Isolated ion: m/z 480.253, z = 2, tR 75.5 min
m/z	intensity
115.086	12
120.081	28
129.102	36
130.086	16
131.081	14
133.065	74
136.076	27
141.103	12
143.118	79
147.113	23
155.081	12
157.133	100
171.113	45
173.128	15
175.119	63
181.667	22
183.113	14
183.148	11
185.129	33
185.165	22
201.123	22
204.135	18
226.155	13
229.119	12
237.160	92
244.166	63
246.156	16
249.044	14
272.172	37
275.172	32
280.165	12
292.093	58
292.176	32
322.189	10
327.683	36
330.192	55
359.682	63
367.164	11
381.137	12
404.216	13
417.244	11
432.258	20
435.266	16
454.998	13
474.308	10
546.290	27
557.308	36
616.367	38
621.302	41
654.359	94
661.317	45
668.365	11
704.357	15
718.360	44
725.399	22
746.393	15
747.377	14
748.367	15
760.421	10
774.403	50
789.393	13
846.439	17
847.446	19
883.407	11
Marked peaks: [(175.119, "y1+ +R"), (417.244, "y3+ +LE"), (621.302, "y5+ +GM[+15.9949]"), (718.360, "y6+ +P"), (359.682, "y6++"), (789.393, "y7+ +A"), (171.113, "b2+ +GL"), (557.308, "y5-CH4SO+"), (654.359, "y6-CH4SO+"), (327.683, "y6-CH4SO++"), (725.399, "y7-CH4SO+"), (143.118, "a2+")]
Potential peptides:
1) GLAPGM[+15.9949]LER (near certain, 99%)
Modified residues: oxidation on M6 | Molecular formula: C40H70N12O13S | Calculated mass: 958.4906 Da | Matched intensity: 29% | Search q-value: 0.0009 | From protein: Fatty acyl-CoA reductase Rv0547c (Rv0547c, O06413) | Taxon: Mycobacterium tuberculosis | Neutral mass: 958.491 Da

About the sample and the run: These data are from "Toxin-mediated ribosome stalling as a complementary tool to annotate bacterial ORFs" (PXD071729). The sample was taken from Mycobacterium tuberculosis H37Rv. Proteolysis was carried out with trypsin. Spectra were acquired on Orbitrap Eclipse.